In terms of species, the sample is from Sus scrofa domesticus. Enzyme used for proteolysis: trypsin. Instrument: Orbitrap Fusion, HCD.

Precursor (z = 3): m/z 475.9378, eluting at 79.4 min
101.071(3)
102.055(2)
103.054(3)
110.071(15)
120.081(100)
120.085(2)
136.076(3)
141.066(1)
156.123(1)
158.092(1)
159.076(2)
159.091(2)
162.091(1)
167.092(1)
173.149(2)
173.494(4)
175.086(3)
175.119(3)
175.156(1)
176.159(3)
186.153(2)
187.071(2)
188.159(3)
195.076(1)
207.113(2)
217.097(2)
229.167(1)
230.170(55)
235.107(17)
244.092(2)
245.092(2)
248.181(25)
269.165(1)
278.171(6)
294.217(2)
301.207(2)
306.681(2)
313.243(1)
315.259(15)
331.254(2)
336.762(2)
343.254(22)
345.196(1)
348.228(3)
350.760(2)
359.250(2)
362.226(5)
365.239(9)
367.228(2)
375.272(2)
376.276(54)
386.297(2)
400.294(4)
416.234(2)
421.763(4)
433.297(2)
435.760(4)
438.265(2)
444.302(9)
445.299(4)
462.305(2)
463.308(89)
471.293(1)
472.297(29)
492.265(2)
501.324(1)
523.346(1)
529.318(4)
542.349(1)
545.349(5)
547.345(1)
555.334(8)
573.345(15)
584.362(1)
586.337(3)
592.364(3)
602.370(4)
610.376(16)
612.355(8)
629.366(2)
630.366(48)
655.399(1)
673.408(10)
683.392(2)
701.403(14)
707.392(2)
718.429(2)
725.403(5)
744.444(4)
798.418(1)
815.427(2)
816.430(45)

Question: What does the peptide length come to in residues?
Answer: The peptide has 9 residues.

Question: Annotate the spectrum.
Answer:
| m/z | ion |
|---|---|
| 376.28 | y_1 +K[+229.1629] |
| 463.31 | y_2 +S |
| 610.38 | y_3 +F |
| 725.40 | y_4 +D |
| 343.25 | b_1 +[+229.1629]-I |
| 472.30 | b_2 +E |
| 573.35 | b_3 +T |
| 630.37 | b_4 +G |
| 701.40 | b_5 +A |
| 816.43 | b_6 +D |
| 359.25 | y_1-NH3 |
| 445.30 | y_2-H2O |
| 592.36 | y_3-H2O |
| 707.39 | y_4-H2O |
| 555.33 | b_3-H2O |
| 612.36 | b_4-H2O |
| 683.39 | b_5-H2O |
| 798.42 | b_6-H2O |
| 315.26 | a_1 |
| 444.30 | a_2 |
| 545.35 | a_3 |
| 602.37 | a_4 |
| 673.41 | a_5 |
| 141.07 | internal-TG-H2O |
| 159.08 | internal-TG |
| 187.07 | internal-AD |
| 207.11 | internal-FS-CO |
| 217.10 | internal-FS-H2O |
| 235.11 | internal-FS |
| 244.09 | internal-GAD |
| 102.06 | E immonium |
| 120.08 | F immonium |
| 230.17 | tag ion |

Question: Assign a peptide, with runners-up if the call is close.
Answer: [+229.1629]-IETGADFSK[+229.1629]
ID confidence: very high
Also possible: nothing close

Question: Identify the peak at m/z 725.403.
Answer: The peak at m/z 725.403 is the ion y_4, which here means the last 4 residues (DFSK), charge 1+.

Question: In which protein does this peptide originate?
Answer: Titin (A0A480SN35), residues 13027 to 13035; it is shared, with other genes numbering 19.